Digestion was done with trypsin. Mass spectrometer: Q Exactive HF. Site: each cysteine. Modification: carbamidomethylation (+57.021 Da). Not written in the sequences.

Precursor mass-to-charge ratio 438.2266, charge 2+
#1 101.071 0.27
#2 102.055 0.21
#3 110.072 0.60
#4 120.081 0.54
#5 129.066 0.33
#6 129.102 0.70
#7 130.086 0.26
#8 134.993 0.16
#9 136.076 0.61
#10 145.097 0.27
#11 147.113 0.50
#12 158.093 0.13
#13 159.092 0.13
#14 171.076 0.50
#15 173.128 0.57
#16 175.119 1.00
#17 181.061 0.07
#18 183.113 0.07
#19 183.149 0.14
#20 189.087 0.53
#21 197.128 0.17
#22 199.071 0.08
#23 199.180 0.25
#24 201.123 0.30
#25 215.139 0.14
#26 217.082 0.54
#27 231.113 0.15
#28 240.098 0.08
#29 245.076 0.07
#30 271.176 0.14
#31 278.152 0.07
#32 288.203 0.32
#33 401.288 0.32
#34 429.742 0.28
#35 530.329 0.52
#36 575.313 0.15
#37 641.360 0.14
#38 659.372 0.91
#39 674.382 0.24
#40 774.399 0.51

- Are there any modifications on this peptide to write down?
  No modifications to list.

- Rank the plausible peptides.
  TDEELLR (confident, 99%)

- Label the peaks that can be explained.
  y1: 175.12
y5: 659.37
b2: 217.08
a2: 189.09
y4: 530.33
y6: 774.40
y3: 401.29
y2: 288.20
imm. E: 102.06
y5-H2O: 641.36
y2-NH3: 271.18
y1-NH3: 158.09
b2-H2O: 199.07

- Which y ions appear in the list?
  y1, y2, y3, y4, y5 and y6.

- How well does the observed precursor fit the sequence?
  Compared with the calculated m/z (438.2271), the error amounts to -1.1 ppm.